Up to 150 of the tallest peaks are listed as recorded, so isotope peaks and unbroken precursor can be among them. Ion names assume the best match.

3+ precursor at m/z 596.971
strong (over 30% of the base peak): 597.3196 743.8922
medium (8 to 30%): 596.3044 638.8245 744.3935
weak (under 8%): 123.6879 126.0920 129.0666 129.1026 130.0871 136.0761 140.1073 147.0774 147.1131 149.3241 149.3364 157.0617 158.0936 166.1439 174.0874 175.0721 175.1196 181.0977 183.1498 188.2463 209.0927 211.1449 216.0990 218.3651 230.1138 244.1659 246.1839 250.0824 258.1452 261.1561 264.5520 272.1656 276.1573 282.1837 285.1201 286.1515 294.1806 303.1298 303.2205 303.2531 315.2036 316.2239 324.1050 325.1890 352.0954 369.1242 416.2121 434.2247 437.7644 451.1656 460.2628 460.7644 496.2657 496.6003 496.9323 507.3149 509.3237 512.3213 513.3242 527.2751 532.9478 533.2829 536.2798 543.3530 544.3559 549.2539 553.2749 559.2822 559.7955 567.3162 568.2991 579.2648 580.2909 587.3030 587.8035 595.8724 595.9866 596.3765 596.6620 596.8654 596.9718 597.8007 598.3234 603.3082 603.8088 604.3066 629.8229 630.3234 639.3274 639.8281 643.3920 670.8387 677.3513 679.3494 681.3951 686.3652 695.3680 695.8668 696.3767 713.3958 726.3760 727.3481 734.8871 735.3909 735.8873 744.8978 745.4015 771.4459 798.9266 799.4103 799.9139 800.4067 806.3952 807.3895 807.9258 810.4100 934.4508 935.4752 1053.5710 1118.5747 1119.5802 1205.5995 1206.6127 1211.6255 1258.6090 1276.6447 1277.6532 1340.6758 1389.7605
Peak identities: 129.10 -> y1-18, 130.09 -> y1-17, 147.08 -> a2, 147.11 -> y1, 157.06 -> b2-18, 175.07 -> b2, 183.15 -> int(PL-28), 211.14 -> int(PL), 216.10 -> int(SQ), 258.15 -> y2-18, 276.16 -> y2, 282.18 -> int(PLA), 285.12 -> b3-18, 303.13 -> b3, 416.21 -> y4-18, 434.22 -> y4, 496.27 -> y13^3+, 496.60 -> y13^3+ 13C, 496.93 -> y13^3+ 13C2, 549.25 -> y5, 559.80 -> y9^2+, 596.97 -> prec^3+, 603.31 -> y10^2+, 603.81 -> y10^2+ 13C, 604.31 -> y10^2+ 13C2, 629.82 -> y11-18^2+, 630.32 -> y11-18^2+ 13C, 638.82 -> y11^2+, 639.33 -> y11^2+ 13C, 639.83 -> y11^2+ 13C2, 677.35 -> y6, 681.40 -> int(PLASK[Propionyl]Q), 686.37 -> y12-18^2+, 695.37 -> y12^2+, 695.87 -> y12^2+ 13C, 734.89 -> y13-18^2+, 735.39 -> y13-18^2+ 13C, 735.89 -> y13-18^2+ 13C2, 743.89 -> y13^2+, 744.39 -> y13^2+ 13C, 744.90 -> y13^2+ 13C2, 745.40 -> y13^2+ 13C3, 798.93 -> y14-18^2+, 799.41 -> y14-17^2+, 799.91 -> y14-17^2+ 13C, 806.40 -> y7, 807.93 -> y14^2+, 934.45 -> y8, 1118.57 -> y9, 1119.58 -> y9 13C, 1205.60 -> y10, 1206.61 -> y10 13C, 1276.64 -> y11, 1277.65 -> y11 13C
Possible identities:
1) SSQPLASK[Propionyl]QEKDGTEK [0.90]
Calculated mass: 1787.8901 Da; Backbone bonds with an ion: 13 of 15; Source protein: High mobility group protein HMG-I/HMG-Y (HMGA1, P17096); Position in protein: 8-23; Protein's organism: Homo sapiens; Observed mass: 1787.891 Da; Residues the ladder does not order: G13-T14

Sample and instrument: The sample derives from Homo sapiens. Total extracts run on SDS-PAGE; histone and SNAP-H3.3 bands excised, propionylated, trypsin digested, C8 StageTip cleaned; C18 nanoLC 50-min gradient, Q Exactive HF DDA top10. Sample details: strain: U2OS; material: cells (histone gel bands from total extract). The protease here was trypsin. These are HCD spectra acquired on Q Exactive HF.